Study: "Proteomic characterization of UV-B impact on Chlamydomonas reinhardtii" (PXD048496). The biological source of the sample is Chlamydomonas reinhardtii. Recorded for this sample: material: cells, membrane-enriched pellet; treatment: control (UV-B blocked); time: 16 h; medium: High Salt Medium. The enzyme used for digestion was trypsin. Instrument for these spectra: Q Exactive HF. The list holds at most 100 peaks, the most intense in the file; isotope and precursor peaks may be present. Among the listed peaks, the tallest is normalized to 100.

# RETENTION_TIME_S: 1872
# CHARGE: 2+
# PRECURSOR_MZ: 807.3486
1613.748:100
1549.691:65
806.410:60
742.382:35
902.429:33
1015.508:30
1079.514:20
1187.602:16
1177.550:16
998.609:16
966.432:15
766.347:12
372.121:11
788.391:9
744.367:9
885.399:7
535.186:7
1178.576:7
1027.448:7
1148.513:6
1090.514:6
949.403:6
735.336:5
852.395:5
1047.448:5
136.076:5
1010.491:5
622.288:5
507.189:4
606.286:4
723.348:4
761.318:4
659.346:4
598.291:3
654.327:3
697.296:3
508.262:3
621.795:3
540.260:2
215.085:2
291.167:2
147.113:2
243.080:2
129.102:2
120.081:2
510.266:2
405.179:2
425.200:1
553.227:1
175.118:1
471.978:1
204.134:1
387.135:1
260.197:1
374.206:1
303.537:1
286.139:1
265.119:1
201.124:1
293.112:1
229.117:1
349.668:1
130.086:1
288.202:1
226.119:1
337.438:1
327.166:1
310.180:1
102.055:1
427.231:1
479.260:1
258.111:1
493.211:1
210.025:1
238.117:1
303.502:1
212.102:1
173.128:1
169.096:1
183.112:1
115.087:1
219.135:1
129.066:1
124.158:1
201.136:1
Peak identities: 147.113 [y1], 204.134 [y2], 291.167 [y3], 723.348 [y6], 852.395 [y7], 966.432 [y8], 1079.514 [y9], 540.260 [y9 2+], 621.795 [y10 2+], 243.080 [b2], 372.121 [b3], 535.186 [b4], 1047.448 [b8], 129.102 [y1-H2O], 130.086 [y1-NH3], 374.206 [y4-CH4SO], 659.346 [y6-CH4SO], 788.391 [y7-CH4SO], 902.429 [y8-CH4SO], 949.403 [y8-NH3], 508.262 [y9-CH4SO 2+], 1178.576 [y10-CH4SO], 215.085 [a2], 507.189 [a4], 102.055 [imm(E)], 136.076 [imm(Y)]
Proposed sequence: C(+39.99)VEYLNEREM(+15.99)SGK
ID confidence: 75%
Lower-ranked matches: n/a